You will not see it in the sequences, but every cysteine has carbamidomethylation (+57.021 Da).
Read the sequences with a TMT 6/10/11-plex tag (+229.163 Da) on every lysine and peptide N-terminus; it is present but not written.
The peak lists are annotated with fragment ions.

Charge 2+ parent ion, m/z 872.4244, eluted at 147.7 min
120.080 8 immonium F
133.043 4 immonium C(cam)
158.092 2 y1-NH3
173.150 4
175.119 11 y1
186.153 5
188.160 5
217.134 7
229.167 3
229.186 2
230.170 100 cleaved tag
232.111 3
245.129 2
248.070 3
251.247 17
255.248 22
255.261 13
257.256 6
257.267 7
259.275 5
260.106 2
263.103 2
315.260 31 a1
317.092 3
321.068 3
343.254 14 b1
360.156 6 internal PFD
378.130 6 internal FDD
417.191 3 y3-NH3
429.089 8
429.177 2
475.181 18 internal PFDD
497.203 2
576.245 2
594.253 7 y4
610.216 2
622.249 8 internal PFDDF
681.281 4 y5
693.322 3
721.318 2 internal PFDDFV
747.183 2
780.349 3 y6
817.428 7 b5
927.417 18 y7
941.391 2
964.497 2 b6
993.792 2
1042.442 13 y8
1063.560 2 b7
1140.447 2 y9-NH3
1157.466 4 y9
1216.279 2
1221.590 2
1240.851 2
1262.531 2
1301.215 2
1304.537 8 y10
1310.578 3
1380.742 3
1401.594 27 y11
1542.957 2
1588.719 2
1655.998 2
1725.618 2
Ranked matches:
- IPFDDFVSCCVR: 99%
Monoisotopic mass: 1742.8323 Da
Intensity explained: 66%
Cleavages seen: 9 of 11
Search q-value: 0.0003
From protein: Sorcin (A0A3Q2E6R1)
Species: Cyprinodon variegatus
Observed mass: 1742.834 Da

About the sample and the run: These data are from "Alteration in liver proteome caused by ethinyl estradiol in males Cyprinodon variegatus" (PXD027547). This sample is of Cyprinodon variegatus origin. Sample details: run type: fraction series; material: liver; sex: male; TMT mix: 5 ethinyl estradiol 100 ng/L pools and 5 solvent control (DMSO) pools; time: 7 days exposure. The peptides come from proteins digested with trypsin. Instrument for these spectra: LTQ Orbitrap Elite.